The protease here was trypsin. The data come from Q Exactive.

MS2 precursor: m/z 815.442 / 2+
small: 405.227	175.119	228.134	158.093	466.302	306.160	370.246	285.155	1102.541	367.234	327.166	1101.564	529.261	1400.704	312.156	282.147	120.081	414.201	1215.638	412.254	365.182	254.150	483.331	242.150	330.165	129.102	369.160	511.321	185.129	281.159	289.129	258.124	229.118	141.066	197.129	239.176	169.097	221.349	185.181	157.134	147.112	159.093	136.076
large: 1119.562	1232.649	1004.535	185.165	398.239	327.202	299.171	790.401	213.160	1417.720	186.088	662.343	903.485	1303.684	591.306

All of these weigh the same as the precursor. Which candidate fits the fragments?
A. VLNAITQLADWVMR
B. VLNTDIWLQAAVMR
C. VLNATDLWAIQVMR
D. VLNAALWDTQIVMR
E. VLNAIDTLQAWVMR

E, i.e. VLNAIDTLQAWVMR. Matched b and y ions per candidate: 12 for A, 7 for B, 10 for C, 9 for D and 16 for E.

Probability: 99%
Fragment matches: 1119.562: y9, 1232.649: y10, 1004.535: y8, 185.165: a2, 398.239: b4, 327.202: b3, 299.171: internal LNA, 790.401: y6, 213.160: b2, 1417.720: y12, 186.088: internal NA, 662.343: y5, 903.485: y7, 1303.684: y11, 591.306: y4, 405.227: y3, 175.119: y1, 228.134: internal LN, 158.093: y1-NH3, 306.160: y2, 370.246: a4, 1102.541: y9-NH3, 1400.704: y12-NH3, 312.156: internal IDT-H2O, 414.201: internal NAID, 412.254: internal LNAI, 483.331: a5, 242.150: internal LQ, 330.165: internal IDT, 511.321: b5, 185.129: internal AI, 289.129: y2-NH3, 258.124: internal AW, 229.118: internal ID, 157.134: internal AI-CO, 159.093: Imm-W